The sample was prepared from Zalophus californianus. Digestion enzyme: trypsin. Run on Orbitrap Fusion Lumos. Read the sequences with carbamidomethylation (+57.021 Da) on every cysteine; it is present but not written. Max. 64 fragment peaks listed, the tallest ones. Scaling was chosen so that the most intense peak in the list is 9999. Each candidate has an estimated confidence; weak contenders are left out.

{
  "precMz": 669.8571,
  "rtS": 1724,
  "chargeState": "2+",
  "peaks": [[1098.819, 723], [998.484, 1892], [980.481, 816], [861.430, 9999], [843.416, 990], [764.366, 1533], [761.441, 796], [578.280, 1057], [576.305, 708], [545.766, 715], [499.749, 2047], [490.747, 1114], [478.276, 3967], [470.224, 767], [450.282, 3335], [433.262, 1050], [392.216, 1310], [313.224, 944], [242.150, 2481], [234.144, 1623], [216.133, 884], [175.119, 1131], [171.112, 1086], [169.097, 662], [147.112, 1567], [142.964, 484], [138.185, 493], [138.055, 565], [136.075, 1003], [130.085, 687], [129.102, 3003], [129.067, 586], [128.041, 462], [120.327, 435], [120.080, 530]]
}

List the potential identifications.
LGAVHPSVADSASK
How sure: almost certain, 99%

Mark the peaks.
* 147.112 = y1
* 234.144 = y2
* 392.216 = y4
* 578.280 = y6
* 764.366 = y8
* 861.430 = y9
* 998.484 = y10
* 499.749 = y10^2
* 171.112 = b2
* 242.150 = b3
* 478.276 = b5
* 761.441 = b8
* 129.102 = y1-H2O
* 130.085 = y1-NH3
* 216.133 = y2-H2O
* 843.416 = y9-H2O
* 980.481 = y10-H2O
* 490.747 = y10-H2O^2
* 450.282 = a5
* 129.067 = internal-GA
* 470.224 = internal-PSVAD

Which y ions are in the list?
y1, y2, y4, y6, y8, y9 and y10.

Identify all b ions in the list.
b2, b3, b5 and b8.